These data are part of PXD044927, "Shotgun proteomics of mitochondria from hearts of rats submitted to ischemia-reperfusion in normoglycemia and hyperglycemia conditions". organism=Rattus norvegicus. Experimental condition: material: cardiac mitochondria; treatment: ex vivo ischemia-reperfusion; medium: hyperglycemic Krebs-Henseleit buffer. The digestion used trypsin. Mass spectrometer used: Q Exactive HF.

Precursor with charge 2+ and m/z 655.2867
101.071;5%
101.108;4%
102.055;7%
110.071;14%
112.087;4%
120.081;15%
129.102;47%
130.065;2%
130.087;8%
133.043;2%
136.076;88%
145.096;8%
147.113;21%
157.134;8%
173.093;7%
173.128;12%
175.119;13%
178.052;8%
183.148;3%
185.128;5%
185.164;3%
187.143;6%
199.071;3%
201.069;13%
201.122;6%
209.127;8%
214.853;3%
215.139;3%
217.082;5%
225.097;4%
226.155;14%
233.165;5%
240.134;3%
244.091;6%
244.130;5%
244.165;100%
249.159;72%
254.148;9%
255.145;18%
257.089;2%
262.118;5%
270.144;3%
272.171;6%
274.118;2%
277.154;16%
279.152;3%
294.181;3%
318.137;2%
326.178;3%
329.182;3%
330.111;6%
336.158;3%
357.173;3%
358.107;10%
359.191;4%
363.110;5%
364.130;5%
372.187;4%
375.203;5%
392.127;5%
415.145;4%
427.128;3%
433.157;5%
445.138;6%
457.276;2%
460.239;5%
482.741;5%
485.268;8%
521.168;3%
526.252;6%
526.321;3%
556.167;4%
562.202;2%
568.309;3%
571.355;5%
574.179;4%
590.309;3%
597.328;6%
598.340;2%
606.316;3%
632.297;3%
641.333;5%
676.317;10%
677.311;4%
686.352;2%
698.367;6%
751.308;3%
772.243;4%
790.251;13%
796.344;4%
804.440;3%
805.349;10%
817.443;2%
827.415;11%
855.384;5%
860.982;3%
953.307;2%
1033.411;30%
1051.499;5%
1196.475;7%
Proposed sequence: LYC[+125.0477]ESETDPK
ID confidence: secure, 99%
Could also be: -
Mods: N-ethylmaleimide on C3
Chemical formula: C56H84N12O22S
Calculated monoisotopic mass: 1308.5544 Da
Precursor mass error: +3.4 ppm
Matched intensity: 56%
Cleavages seen: 8 of 9
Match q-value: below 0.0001
From protein: Isoleucine--tRNA ligase, mitochondrial (Iars2, A0A0G2K261)
Protein positions: 806-815
Protein's organism: Rattus norvegicus
Neutral mass: 1308.559 Da
Stretches of unproven order: S5-E6
Fragment annotation: y2 244.165, Y immonium 136.076, a2 249.159, y1-H2O 129.102, y8 1033.411, y1 147.113, b2 277.154, y2-H2O 226.155, int. C[+125.0477]E 358.107, y6 676.317, y7 805.349, y1-NH3 130.087, E immonium 102.055, y9 1196.475, int. C[+125.0477]E-CO 330.111, int. C[+125.0477]ES 445.138, int. SETD 433.157, int. YC[+125.0477]-CO 364.130, y4 460.239, int. YC[+125.0477] 392.127, int. ES 217.082, y3 359.191, K immonium 101.108, int. C[+125.0477]ESE 574.179, int. YC[+125.0477]E 521.168, int. ES-H2O 199.071, int. C[+125.0477]ES-H2O 427.128